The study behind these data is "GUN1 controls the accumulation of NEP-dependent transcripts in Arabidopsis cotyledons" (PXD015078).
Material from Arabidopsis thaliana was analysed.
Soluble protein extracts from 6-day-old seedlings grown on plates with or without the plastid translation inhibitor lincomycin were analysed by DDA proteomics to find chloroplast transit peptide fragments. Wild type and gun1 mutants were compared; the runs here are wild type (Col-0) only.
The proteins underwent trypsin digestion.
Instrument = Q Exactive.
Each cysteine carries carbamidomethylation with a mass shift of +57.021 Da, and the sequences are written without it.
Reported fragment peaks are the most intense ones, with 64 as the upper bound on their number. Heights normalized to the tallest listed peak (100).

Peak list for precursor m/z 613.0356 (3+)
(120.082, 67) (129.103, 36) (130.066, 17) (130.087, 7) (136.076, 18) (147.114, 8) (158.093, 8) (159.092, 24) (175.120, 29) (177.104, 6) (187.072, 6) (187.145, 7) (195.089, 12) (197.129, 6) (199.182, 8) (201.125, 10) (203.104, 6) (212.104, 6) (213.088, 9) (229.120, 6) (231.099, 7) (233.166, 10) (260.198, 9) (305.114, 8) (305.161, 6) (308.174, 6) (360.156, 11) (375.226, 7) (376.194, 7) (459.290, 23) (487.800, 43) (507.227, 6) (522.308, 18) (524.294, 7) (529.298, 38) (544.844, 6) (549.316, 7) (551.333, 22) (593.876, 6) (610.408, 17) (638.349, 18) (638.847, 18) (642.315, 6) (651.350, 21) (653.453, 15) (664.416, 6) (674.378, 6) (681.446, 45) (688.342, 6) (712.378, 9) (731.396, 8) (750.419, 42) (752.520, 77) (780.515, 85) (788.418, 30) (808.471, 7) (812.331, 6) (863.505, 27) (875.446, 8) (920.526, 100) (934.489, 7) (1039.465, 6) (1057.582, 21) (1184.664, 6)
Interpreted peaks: y1 175.120 | y4 522.308 | y5 651.350 | y6 750.419 | y7 863.505 | y8 920.526 | y9 1057.582 | y9²⁺ 529.298 | b6 610.408 | b7 681.446 | b8 780.515 | b9²⁺ 459.290 | b10²⁺ 487.800 | b12²⁺ 593.876 | y1-NH3 158.093 | y2-NH3 305.161 | b7-NH3 664.416 | a7 653.453 | a8 752.520 | internal HG 195.089 | internal SL 201.125 | internal VE 229.120 | internal AVH 308.174 | F immonium 120.082
Best match: RGILLGAVHGIVESLFR 0.99
Modifications: none
Precursor mass error: +6.3 ppm
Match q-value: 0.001
Protein match: Ketol-acid reductoisomerase, chloroplastic (At3g58610, Q05758)
Protein positions: 314-330
Taxon: Arabidopsis thaliana
Neutral mass: 1836.085 Da
Peptide ends: one end was not made by the enzyme
Order taken from the database: R1-G6, S14-F16